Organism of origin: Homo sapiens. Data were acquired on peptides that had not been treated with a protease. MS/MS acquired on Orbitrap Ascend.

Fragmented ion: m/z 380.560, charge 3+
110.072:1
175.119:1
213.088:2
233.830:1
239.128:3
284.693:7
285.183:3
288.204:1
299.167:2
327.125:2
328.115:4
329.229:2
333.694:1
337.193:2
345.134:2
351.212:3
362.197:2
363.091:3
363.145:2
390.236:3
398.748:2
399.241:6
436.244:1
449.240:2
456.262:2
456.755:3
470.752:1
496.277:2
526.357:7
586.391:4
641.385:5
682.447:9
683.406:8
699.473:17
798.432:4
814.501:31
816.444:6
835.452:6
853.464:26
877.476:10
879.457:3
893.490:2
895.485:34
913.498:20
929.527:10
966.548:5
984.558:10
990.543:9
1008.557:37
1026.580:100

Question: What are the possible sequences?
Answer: LPDDVRRRL (confidence 99%)

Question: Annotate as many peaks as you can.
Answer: y2 = 288.204; y5 = 699.473; y6 = 814.501; y7 = 929.527; y8 = 1026.580; y5-NH3 = 682.447; y6-H2O^2+ = 398.748; y6-NH3^2+ = 399.241; y7-H2O^2+ = 456.262; y7-NH3^2+ = 456.755; b8-NH3^2+ = 496.277; internal PD = 213.088; internal PDD = 328.115